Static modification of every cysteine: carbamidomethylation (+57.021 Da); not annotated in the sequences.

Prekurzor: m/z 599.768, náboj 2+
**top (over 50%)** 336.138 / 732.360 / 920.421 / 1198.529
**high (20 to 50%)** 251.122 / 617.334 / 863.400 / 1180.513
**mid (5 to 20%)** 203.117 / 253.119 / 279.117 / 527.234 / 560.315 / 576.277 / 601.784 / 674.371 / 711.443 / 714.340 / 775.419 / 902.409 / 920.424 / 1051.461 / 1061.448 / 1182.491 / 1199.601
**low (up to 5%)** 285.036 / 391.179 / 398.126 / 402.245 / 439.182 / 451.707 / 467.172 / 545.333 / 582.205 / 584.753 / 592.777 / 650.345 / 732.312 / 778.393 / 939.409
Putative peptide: FMGMN[Deamidated]GSANLR, probability 0.99
Modifications: deamidation on N5
Formula: C49H79N15O16S2
Share of listed intensity explained: 60%
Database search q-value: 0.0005
From protein: Lipid A deacylase LpxR family protein (Amuc_0823, B2UQC1)
Position in protein: 89-99
Species: Akkermansia muciniphila
Observed mass: 1197.521 Da
Order not fixed by the main ion series: S7-A8, N9-R11
Marked peaks: [(732.360, "y7"), (1198.529, "prec"), (336.138, "b3"), (251.122, "a2"), (863.400, "y8"), (617.334, "y6"), (1051.461, "y10"), (560.315, "y5"), (920.424, "y9"), (279.117, "b2"), (902.409, "y9-H2O"), (467.172, "b4"), (439.182, "a4"), (402.245, "y3"), (451.707, "y9-H2O(2+)"), (582.205, "b5")]

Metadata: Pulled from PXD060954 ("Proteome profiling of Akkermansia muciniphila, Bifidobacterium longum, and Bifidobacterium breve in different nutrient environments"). Organism: Akkermansia muciniphila ATCC BAA-835. The study asks how glycans shape growth and protein expression of Akkermansia muciniphila, Bifidobacterium breve and Bifidobacterium longum in monoculture and pairwise co-culture. Cultures were grown anaerobically for 24 h in BHI base medium alone or with glucose + N-acetylglucosamine, mucin or arabinoxylan, with three biological replicates each, and analysed by label-free proteomics. Recorded for this sample: strain: ATCC BAA-835; treatment: monoculture; medium: BHI base medium; material: cell pellet; time: 24 h. The peptides come from proteins digested with trypsin. Acquired on timsTOF Pro.